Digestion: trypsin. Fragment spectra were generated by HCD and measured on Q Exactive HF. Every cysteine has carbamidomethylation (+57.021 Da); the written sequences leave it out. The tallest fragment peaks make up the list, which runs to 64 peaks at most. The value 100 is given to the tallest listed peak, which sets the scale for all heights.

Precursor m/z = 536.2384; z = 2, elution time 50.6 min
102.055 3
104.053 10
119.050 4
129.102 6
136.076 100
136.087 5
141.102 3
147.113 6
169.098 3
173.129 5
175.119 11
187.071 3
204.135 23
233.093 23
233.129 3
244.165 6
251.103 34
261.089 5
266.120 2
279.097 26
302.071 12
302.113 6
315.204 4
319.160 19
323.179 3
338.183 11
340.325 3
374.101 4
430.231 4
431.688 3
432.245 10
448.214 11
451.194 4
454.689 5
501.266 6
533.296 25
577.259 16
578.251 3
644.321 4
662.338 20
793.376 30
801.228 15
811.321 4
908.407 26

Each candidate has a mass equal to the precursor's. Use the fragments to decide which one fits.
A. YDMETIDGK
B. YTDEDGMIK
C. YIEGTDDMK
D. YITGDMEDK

Answer: A, YDMETIDGK. Matching the b and y ions to the spectrum gives 9 for A, 2 for B, 2 for C and 2 for D.

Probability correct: 0.99
Assigned peaks: 102.055: imm. E, 104.053: imm. M, 129.102: y1-H2O+, 136.076: imm. Y, 147.113: y1+, 204.135: y2+, 251.103: a2+, 261.089: b2-H2O+, 279.097: b2+, 319.160: y3+, 432.245: y4+, 533.296: y5+, 644.321: y6-H2O+, 662.338: y6+, 793.376: y7+, 908.407: y8+